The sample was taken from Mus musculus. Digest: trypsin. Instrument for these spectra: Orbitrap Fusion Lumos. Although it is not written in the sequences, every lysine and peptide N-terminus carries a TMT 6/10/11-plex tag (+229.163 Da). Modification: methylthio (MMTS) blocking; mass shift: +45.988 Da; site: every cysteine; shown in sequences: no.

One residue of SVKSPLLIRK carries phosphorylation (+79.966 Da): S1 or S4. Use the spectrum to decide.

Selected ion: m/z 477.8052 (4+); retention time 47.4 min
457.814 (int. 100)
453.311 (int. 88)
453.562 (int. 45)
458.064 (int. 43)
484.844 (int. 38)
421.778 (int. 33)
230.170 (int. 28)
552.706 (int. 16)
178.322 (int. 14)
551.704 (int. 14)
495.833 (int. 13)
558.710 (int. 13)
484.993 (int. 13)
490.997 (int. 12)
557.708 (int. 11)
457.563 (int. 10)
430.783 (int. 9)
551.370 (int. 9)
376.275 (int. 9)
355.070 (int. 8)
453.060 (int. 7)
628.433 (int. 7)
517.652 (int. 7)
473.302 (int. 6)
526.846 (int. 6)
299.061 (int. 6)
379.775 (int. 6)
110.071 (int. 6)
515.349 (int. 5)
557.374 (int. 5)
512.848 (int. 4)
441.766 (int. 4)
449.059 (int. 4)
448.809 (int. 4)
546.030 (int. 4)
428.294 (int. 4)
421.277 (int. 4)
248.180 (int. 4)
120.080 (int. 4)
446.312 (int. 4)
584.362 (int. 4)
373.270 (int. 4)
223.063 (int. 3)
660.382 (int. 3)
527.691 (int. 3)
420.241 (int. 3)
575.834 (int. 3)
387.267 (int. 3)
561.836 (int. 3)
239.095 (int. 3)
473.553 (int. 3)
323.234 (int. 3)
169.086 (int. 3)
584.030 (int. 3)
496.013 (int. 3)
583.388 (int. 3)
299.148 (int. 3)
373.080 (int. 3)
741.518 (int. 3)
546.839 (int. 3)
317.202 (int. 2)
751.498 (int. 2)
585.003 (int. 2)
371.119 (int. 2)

b(1)+ at 317.202 and b(3)++ at 387.267 will fit S4 but will not fit S1. The modification is assigned to S4: SVKS(ph)PLLIRK.

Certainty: 99%
Assignments:
230.170 cleaved tag
317.202 b(1)+
323.234 y(3)++
376.275 y(1)+
379.775 y(4)++
387.267 b(3)++
421.778 b(4)-H3PO4++
453.311 precursor-H3PO4++++
453.562 precursor-H3PO4++++ iso1
473.302 precursor-H2O++++
473.553 precursor-NH3++++
484.844 y(6)++
515.349 y(2)-NH3+
526.846 b(6)-H3PO4++
575.834 b(6)++
583.388 b(7)-H3PO4++
628.433 y(3)-NH3+
741.518 y(4)-NH3+